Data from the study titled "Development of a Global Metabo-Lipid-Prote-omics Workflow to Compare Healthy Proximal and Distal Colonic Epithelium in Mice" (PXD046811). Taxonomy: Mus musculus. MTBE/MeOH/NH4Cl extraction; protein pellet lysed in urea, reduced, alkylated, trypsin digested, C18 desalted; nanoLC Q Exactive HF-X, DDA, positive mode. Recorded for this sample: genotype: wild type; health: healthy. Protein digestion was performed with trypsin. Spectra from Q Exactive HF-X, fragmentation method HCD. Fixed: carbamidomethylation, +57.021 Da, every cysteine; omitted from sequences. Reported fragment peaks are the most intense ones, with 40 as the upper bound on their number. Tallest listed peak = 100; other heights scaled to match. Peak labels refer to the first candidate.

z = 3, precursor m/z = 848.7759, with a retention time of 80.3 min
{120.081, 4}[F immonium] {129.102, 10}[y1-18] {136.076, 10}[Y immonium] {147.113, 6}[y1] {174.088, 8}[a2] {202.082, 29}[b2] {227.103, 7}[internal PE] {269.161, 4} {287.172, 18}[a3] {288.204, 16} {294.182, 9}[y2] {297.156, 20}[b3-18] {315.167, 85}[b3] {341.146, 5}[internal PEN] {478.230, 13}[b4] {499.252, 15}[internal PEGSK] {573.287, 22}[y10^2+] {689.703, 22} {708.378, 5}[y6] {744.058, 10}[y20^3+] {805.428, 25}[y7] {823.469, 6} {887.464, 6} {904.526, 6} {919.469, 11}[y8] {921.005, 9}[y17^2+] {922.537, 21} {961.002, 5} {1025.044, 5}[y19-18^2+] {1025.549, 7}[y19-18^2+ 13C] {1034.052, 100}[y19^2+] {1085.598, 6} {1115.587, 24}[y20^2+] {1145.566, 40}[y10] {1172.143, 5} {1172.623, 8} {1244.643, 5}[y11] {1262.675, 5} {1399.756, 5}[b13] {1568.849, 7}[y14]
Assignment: NSLYPEGSKPVKVPENPPSMVFK
Est. probability: 0.99
Molecular formula: C116H182N28O34S; Mass error: -1.4 ppm; Explained intensity: 82%; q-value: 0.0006; Species: Mus musculus; Observed mass: 2543.306 Da; Peptide ends: one end was not made by the enzyme